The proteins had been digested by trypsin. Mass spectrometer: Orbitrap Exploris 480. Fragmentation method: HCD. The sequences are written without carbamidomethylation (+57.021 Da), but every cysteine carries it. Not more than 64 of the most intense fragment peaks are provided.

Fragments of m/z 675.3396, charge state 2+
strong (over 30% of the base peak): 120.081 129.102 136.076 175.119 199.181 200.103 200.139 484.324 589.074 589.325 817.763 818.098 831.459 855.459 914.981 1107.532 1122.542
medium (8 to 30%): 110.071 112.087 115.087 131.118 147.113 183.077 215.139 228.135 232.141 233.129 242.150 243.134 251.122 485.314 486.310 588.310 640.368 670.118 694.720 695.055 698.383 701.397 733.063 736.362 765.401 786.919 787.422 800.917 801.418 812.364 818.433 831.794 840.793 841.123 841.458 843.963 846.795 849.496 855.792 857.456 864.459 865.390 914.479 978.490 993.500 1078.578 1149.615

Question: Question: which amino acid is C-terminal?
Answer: Arginine, symbol R.

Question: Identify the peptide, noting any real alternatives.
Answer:
* NIEEYLLQDGR - almost certain, 99%

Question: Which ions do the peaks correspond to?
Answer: 175.119 -> y(1)+ | 232.141 -> y(2)+ | 588.310 -> y(5)+ | 701.397 -> y(6)+ | 864.459 -> y(7)+ | 993.500 -> y(8)+ | 1122.542 -> y(9)+ | 228.135 -> b(2)+ | 200.139 -> a(2)+ | 112.087 -> imm. R-NH3 | 136.076 -> imm. Y

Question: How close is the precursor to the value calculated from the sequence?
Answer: Calculated m/z: 675.3384; error: +1.7 ppm.

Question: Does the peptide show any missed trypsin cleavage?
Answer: None.

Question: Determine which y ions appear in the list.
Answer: y1, y2, y5, y6, y7, y8 and y9.

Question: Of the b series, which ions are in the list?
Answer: b2.